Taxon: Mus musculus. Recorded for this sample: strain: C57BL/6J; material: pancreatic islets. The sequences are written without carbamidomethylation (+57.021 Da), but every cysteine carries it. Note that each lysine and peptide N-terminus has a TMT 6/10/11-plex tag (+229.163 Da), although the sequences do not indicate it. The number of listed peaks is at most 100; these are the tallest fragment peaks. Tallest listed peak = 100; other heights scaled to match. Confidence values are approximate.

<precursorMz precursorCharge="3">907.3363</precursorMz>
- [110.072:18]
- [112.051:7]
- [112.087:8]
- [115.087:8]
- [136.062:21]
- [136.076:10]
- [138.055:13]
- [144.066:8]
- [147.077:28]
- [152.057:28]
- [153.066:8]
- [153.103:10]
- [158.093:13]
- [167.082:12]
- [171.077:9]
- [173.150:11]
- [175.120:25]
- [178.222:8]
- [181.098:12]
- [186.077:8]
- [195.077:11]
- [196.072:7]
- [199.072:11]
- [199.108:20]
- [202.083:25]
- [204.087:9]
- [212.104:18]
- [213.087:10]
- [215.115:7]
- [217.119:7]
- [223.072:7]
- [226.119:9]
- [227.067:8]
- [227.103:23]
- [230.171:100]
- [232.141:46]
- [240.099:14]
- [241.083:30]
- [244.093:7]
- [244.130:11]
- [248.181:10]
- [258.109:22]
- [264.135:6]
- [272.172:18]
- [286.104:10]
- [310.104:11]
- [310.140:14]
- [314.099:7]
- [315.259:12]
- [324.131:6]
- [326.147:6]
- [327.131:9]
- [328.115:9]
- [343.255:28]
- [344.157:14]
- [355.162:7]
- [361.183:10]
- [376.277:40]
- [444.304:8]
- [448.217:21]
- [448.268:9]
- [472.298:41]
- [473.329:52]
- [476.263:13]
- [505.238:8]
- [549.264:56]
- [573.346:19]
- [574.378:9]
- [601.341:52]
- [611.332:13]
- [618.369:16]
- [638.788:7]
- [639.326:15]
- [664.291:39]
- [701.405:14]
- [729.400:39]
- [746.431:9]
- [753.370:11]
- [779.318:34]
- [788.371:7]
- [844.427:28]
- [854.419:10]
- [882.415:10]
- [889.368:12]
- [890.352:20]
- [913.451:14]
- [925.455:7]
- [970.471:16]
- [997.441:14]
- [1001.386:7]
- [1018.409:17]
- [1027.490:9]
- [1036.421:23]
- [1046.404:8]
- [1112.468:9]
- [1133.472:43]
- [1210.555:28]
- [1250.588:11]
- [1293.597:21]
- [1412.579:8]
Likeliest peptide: LEEQDS(+79.97)GGS(+79.97)NT(+79.97)PEQDDTSEGR
Assignment confidence: secure, 99%
Modifications: phosphorylation on S6, phosphorylation on S9 and phosphorylation on T11 | Matched intensity: 47% | Bonds covered: 14 of 20 | Species: Mus musculus | Order taken from the database: S6-T11, E13-Q14
Ions assigned: {"whole tag": 230.171, "y_5": 549.264, "b_3": 601.341, "y_2": 232.141, "y_10": 1133.472, "b_2": 472.298, "b_4": 729.400, "y_6": 664.291, "y_7": 779.318, "b_5": 844.427, "b_1": 343.255, "y_1": 175.120, "y_9": 1036.421, "y_4": 448.217, "y_8-NH3": 890.352, "a_3": 573.346, "y_9-H2O": 1018.409, "b_7-H3PO4": 970.471, "y_3-NH3": 344.157, "a_4": 701.405, "b_6-H3PO4": 913.451, "y_1-NH3": 158.093, "a_1": 315.259, "y_3^2+": 181.098, "y_8-H2O": 889.368, "y_3": 361.183, "b_8-H3PO4": 1027.490, "a_2": 444.304, "imm R-NH3": 112.087, "y_2-NH3": 215.115, "int(PEQ)": 355.162}